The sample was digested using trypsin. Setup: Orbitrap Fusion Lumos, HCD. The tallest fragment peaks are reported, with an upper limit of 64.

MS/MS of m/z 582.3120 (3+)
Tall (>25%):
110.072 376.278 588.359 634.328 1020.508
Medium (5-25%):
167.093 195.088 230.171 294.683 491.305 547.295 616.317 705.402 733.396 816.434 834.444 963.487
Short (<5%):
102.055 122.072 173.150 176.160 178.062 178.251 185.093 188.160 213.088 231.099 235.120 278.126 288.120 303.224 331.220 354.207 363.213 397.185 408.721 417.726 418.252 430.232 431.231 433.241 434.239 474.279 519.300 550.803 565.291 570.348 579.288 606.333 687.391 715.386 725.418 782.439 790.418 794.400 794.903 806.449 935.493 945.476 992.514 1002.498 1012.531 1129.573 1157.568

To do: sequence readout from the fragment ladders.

The neutral mass is 1743.914 Da for the 3+ precursor at m/z 582.3120.

y ions in order from the C-terminus, measured from water plus a proton (19.018):
y1 376.278: +357.260 = K(+229.16)
y2 491.305: +115.027 = D
y3 588.359: +97.054 = P
y4 725.418: +137.059 = H
y5 782.439: +57.021 = G
y7 1012.531: +230.092 = a gap that may be E + T, or M + V (this step gives no order)
The last y ion falls 732.39 short of MH+, which corresponds to a gap (residues unknown)

b-ion series, N-terminus onward, starting at 1.007 (a proton):
b1 331.220: +330.213 = T with the terminal +229.16
b2 418.252: +87.032 = S
b3 547.295: +129.043 = E
b4 634.328: +87.033 = S
b5 733.396: +99.068 = V
b6 834.444: +101.048 = T
b7 963.487: +129.043 = E
b8 1020.508: +57.021 = G
b9 1157.568: +137.060 = H
Difference between MH+ less water and the last b ion: 569.34 = a gap (residues unknown)

The peptide (+229.16)-TSESVTEGHPDK(+229.16) is the match, with a theoretical mass of 1743.904 Da.

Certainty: 99%
Labelled peaks: imm E (102.06), imm H (110.07), GH-CO internal (167.09), PD-CO internal (185.09), GH internal (195.09), PD internal (213.09), intact tag (230.17), TE internal (231.10), HP internal (235.12), TEG internal (288.12), y3^2 (294.68), a1 (303.22), b1 (331.22), y4-H2O^2 (354.21), y4^2 (363.21), y1 (376.28), b2 (418.25), y2-NH3 (474.28), y2 (491.31), a3 (519.30), b3 (547.30), y3-H2O (570.35), b9^2 (579.29), y3 (588.36), a4 (606.33), b4-H2O (616.32), b4 (634.33), a5 (705.40), b5-H2O (715.39), y4 (725.42), b5 (733.40), y5 (782.44), a6 (806.45), b6-H2O (816.43), b6 (834.44), a7 (935.49), b7-H2O (945.48), b7 (963.49), a8 (992.51), b8-H2O (1002.50), y7 (1012.53), b8 (1020.51), a9 (1129.57), b9 (1157.57)